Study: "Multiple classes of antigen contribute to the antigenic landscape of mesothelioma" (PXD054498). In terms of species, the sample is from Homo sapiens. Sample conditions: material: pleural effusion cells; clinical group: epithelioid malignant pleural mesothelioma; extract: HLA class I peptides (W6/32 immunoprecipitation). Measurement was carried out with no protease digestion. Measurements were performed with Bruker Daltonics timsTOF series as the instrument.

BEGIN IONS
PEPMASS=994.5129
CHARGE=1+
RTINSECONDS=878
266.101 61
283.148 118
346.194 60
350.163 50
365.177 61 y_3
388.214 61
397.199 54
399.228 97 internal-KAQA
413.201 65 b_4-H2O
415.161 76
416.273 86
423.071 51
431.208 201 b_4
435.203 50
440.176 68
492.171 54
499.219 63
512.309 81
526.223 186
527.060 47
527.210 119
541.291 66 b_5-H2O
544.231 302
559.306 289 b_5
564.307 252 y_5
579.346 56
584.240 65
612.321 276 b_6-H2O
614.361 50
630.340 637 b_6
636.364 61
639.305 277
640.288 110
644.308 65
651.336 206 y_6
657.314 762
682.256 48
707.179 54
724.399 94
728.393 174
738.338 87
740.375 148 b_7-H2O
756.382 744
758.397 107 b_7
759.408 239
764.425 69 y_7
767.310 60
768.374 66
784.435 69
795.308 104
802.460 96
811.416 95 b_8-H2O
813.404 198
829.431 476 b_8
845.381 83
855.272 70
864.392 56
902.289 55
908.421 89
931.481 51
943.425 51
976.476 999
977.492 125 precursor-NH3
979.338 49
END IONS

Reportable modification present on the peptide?
No, there is none to report.

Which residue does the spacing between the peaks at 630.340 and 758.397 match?
The distance between the peaks is 128.057, which fits the residue mass of glutamine (Q), 128.059.

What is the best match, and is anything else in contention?
ETISKAQAF
Certainty: very strong

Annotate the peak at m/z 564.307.
m/z 564.307 corresponds to y_5, i.e. the last 5 residues (KAQAF), charge 1+.